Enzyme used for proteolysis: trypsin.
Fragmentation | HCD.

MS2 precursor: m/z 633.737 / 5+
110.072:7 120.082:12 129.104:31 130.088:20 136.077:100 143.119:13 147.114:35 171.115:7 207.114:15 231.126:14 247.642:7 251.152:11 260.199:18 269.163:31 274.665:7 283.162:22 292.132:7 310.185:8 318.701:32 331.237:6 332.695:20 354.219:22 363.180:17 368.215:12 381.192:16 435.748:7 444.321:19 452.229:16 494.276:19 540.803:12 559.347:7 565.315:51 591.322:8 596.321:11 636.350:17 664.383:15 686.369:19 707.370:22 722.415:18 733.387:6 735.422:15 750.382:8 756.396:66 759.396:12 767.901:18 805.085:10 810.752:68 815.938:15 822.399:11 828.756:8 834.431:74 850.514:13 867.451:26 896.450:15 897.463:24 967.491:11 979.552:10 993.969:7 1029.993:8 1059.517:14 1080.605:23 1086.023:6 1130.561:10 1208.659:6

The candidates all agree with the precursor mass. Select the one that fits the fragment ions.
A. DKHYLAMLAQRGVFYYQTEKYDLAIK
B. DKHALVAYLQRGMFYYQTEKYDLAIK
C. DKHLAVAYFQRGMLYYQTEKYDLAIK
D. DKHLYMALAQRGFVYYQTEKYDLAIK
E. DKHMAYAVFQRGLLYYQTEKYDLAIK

C (DKHLAVAYFQRGMLYYQTEKYDLAIK). b and y ions matched in the spectrum: 16 for A, 27 for B, 30 for C, 18 for D and 18 for E.

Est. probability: 99%
Peak assignments: {"136.077": "Imm-Y", "834.431": "y20^3+", "810.752": "y19^3+", "756.396": "y18^3+", "565.315": "b5", "147.114": "y1", "129.104": "y1-H2O", "867.451": "y21^3+", "897.463": "b15^2+", "1080.605": "y9", "283.162": "b5^2+", "707.370": "y17^3+", "130.088": "y1-NH3", "332.695": "b6^2+", "686.369": "y11^2+", "494.276": "b4", "444.321": "y4", "767.901": "y12^2+", "722.415": "y6", "260.199": "y2", "363.180": "b3-H2O", "381.192": "b3", "735.422": "b7", "815.938": "b14^2+", "664.383": "b6", "850.514": "y7", "143.119": "internal AV-CO", "368.215": "b7^2+", "120.082": "Imm-F", "759.396": "b13^2+", "540.803": "y9^2+", "596.321": "y10-NH3^2+", "251.152": "internal HL", "979.552": "y8", "750.382": "b13-H2O^2+", "171.115": "internal AV", "559.347": "y5", "247.642": "b4^2+", "292.132": "internal YQ", "110.072": "Imm-H", "331.237": "y3", "1208.659": "y10"}